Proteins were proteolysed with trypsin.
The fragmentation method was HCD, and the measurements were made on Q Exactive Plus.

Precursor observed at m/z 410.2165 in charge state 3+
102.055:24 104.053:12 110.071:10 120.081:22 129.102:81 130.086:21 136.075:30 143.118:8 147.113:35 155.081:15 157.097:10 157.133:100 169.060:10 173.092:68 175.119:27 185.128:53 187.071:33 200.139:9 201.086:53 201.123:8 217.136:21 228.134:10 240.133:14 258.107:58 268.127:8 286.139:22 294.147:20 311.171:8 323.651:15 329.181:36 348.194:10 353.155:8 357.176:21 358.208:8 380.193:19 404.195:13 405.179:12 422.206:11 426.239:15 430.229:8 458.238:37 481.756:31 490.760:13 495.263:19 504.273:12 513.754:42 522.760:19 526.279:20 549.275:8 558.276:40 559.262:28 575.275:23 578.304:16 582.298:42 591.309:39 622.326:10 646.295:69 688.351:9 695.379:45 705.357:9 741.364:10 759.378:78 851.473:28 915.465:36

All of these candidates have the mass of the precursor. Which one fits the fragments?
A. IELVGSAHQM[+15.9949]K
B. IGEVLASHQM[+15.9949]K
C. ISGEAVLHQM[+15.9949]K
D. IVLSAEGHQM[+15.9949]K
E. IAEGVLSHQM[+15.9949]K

E
Tally of matched b and y ions: 5 for A, 7 for B, 6 for C, 5 for D and 13 for E.

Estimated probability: 99%
Assigned peaks:
102.055 → E immonium
104.053 → M immonium
110.071 → H immonium
129.102 → y1-H2O
130.086 → y1-NH3
147.113 → y1
157.097 → internal GV
157.133 → a2
169.060 → internal EG-H2O
173.092 → internal AE-CO
185.128 → b2
187.071 → internal EG
201.086 → internal AE
201.123 → internal LS
258.107 → internal AEG
268.127 → internal EGV-H2O
286.139 → internal EGV
294.147 → y2
323.651 → y5++
348.194 → y6-CH4SO++
353.155 → internal SHQ
357.176 → internal AEGV
358.208 → y3-CH4SO
380.193 → y6++
404.195 → y3-H2O
405.179 → y3-NH3
422.206 → y3
426.239 → y8-CH4SO++
458.238 → y8++
490.760 → y9-CH4SO++
495.263 → y4-CH4SO
513.754 → y9-H2O++
522.760 → y9++
526.279 → y10-CH4SO++
549.275 → y10-H2O++
558.276 → y10++
559.262 → y4
582.298 → y5-CH4SO
646.295 → y5
695.379 → y6-CH4SO
741.364 → y6-H2O
759.378 → y6
851.473 → y8-CH4SO
915.465 → y8